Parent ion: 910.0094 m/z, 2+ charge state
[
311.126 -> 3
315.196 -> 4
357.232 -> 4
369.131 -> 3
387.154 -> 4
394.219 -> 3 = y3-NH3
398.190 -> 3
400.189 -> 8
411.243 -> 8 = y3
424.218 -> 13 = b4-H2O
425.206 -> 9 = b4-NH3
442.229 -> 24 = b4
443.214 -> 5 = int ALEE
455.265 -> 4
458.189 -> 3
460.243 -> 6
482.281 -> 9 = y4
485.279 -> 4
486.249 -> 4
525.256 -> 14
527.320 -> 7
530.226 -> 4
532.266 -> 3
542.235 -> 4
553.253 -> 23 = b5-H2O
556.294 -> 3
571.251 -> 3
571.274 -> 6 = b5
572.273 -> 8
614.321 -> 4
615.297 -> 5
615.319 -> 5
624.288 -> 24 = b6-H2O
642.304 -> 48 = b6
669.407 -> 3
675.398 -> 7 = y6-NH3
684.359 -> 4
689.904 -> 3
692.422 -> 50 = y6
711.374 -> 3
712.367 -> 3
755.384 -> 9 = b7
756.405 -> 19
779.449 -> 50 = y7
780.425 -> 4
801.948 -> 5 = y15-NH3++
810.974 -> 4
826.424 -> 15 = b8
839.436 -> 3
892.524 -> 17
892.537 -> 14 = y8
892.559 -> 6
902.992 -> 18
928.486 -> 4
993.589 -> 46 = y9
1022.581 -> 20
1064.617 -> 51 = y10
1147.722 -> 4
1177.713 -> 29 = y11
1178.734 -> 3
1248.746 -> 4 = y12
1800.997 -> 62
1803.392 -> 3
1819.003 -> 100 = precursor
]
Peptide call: QALEEAIATLSPIAHVR
Assignment confidence: confident
PTMs: none
Matched intensity: 65%
Backbone bonds with an ion: 10 of 16
Protein match: histidine kinase (CCNA_01352, A0A0H3C728)
Residues: 387-403
Species: Caulobacter vibrioides
Residues whose order the peaks leave open: Q1-E4, P12-I13, H15-R17

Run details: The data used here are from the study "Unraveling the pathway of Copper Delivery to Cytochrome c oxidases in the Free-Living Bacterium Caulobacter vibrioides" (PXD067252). The sample comes from Caulobacter vibrioides NA1000. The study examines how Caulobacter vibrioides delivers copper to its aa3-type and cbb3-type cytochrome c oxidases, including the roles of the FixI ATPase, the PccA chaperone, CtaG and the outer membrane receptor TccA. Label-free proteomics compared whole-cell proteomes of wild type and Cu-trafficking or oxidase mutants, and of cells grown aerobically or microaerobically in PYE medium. The sample: strain: NA1000; material: whole cells. Digest: trypsin. Instrument of acquisition: timsTOF Pro.